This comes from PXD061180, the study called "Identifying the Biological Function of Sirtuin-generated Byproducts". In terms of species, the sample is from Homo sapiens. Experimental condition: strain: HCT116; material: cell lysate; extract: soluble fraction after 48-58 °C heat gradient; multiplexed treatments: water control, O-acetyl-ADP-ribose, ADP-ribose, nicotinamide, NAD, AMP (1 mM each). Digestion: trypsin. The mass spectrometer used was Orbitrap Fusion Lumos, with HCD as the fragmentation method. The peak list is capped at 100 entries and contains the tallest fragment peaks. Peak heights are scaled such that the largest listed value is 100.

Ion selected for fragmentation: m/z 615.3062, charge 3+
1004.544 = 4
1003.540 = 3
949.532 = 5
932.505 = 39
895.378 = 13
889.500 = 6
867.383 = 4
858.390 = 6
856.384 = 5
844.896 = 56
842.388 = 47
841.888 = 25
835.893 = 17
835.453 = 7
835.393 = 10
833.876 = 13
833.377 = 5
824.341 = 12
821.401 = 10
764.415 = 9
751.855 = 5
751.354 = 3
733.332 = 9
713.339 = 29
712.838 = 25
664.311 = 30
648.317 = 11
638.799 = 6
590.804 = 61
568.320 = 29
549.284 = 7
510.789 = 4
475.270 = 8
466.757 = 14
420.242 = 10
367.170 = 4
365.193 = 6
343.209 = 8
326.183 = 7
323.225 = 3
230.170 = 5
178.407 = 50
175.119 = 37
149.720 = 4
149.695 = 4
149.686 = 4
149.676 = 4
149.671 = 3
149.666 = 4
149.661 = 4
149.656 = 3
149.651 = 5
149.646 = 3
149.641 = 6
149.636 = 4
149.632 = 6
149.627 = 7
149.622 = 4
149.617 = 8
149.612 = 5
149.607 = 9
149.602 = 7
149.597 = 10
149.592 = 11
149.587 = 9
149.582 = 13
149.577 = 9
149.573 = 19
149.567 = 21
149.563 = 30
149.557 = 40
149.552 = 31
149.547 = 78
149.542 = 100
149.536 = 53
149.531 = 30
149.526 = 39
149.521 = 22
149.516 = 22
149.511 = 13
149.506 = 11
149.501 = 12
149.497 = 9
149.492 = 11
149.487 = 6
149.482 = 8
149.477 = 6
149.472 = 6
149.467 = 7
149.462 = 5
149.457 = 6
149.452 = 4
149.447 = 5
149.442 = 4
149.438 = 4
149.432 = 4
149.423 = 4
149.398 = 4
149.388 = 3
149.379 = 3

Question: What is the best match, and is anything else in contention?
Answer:
* [+304.2071]-DEDC[+57.0215]APAGRPQPAR - 0.99

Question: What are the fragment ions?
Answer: 175.119 (y1 +R); 343.209 (y3 +PA); 568.320 (y5 +PQ); 949.532 (y9); 475.270 (y9^2+); 510.789 (y10^2+ +A); 590.804 (y11^2+ +C[+57.0215]); 648.317 (y12^2+ +D); 712.838 (y13^2+ +E); 420.242 (b1 +[+304.2071]-D); 549.284 (b2 +E); 664.311 (b3 +D); 824.341 (b4 +C[+57.0215]); 895.378 (b5 +A); 638.799 (b9^2+); 751.354 (b11^2+ +PQ); 835.393 (b13^2+ +PA); 326.183 (y3-NH3); 764.415 (y7-NH3); 835.453 (y8-NH3); 932.505 (y9-NH3); 466.757 (y9-NH3^2+); 1003.540 (y10-NH3); 867.383 (a5); 713.339 (y13^2+ 13C); 751.855 (b11^2+ 13C); 835.893 (b13^2+ 13C); 1004.544 (y10-NH3 13C)

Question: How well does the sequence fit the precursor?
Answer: 0.0 ppm, based on a calculated m/z of 615.3062.

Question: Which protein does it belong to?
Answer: A disintegrin and metalloproteinase with thrombospondin motifs 7 (ADAMTS7, Q9UKP4), residues 1443 to 1456.